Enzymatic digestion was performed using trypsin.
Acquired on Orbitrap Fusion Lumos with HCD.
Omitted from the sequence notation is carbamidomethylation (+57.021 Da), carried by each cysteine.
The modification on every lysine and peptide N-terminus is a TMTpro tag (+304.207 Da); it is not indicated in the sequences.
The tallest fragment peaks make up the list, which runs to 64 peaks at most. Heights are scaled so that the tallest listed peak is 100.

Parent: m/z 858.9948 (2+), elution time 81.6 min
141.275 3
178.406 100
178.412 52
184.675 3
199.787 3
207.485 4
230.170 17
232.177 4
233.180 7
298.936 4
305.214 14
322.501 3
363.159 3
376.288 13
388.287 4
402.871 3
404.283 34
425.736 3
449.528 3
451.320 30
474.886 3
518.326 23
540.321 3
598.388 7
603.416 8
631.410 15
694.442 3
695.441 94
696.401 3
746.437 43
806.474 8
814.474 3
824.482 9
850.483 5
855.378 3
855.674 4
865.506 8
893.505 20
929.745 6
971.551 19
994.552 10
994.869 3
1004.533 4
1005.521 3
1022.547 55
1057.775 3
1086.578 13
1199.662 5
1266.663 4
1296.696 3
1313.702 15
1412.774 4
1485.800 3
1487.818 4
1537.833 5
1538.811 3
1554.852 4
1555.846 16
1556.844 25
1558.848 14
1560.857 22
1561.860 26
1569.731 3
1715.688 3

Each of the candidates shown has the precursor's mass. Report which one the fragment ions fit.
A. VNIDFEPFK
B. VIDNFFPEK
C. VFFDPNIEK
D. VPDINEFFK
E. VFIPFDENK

Choice A (VNIDFEPFK).

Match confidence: 99%
Ion assignments: y1 at 451.320, y2 at 598.388, y3 at 695.441, y4 at 824.482, y5 at 971.551, y6 at 1086.578, y7 at 1199.662, y8 at 1313.702, b1 at 404.283, b2 at 518.326, b3 at 631.410, b4 at 746.437, b5 at 893.505, b6 at 1022.547, b8 at 1266.663, y4-H2O at 806.474, b6-H2O at 1004.533, b6-NH3 at 1005.521, a1 at 376.288, a3 at 603.416, a5 at 865.506, a6 at 994.552, parent-NH3(2+) at 850.483, tag ion at 305.214